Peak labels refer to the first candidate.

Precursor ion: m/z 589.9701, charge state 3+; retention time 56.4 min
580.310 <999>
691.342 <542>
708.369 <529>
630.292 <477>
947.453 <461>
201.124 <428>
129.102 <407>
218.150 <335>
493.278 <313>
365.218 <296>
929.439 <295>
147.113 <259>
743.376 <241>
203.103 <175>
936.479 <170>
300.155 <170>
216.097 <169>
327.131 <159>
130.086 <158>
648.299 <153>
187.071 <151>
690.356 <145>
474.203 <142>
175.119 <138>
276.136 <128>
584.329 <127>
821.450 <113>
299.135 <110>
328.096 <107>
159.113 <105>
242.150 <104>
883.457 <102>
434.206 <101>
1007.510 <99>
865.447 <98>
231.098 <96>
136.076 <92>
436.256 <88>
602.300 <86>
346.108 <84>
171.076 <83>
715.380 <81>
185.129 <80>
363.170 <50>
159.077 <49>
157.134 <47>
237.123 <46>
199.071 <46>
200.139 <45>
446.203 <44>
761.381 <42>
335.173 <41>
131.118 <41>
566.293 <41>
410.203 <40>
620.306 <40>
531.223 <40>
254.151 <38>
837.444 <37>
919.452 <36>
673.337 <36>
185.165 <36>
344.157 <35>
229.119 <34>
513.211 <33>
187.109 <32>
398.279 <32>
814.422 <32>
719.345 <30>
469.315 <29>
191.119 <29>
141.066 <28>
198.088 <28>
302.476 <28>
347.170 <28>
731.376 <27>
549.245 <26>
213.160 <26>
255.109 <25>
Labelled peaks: 147.113 y1 | 218.150 y2 | 365.218 y3 | 436.256 y4 | 493.278 y5 | 580.310 y6 | 708.369 y7 | 821.450 y8 | 936.479 y9 | 1007.510 y10 | 648.299 b6 | 761.381 b7 | 947.453 b9 | 129.102 y1-H2O | 130.086 y1-NH3 | 200.139 y2-H2O | 201.124 y2-NH3 | 690.356 y7-H2O | 691.342 y7-NH3 | 919.452 y9-NH3 | 199.071 b2-H2O | 346.108 b3-H2O | 474.203 b4-H2O | 531.223 b5-H2O | 630.292 b6-H2O | 743.376 b7-H2O | 883.457 b9-CH4SO | 929.439 b9-H2O | 620.306 a6 | 157.134 internal-LA-CO | 159.077 internal-AD-CO | 185.129 internal-LA | 185.165 internal-VL-CO | 187.071 internal-AD | 198.088 internal-QS-H2O | 213.160 internal-VL | 216.097 internal-QS | 229.119 internal-DI | 242.150 internal-IQ | 276.136 internal-M[+15.9949]K | 300.155 internal-LAD | 344.157 internal-QSGA | 347.170 internal-GAFA | 363.170 internal-SM[+15.9949]K | 398.279 internal-KGVL
Peptide: ESM[+15.9949]KGVLADIQSGAFAK (confidence 0.99)
Theoretical neutral mass: 1766.8873 Da
Explained intensity: 79%
Backbone bonds with an ion: 11 of 16
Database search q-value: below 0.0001
From protein: Ketol-acid reductoisomerase (ilvC, A0ACD4B1R5)
Observed mass: 1766.888 Da
Stretches of unproven order: E1-V6

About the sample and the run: Derived from Microbacterium sp. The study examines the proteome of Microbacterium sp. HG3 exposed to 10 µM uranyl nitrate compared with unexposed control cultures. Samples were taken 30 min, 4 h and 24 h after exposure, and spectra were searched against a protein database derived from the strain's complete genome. Experimental condition: strain: HG3. enzyme=trypsin. These spectra were measured on Q Exactive HF.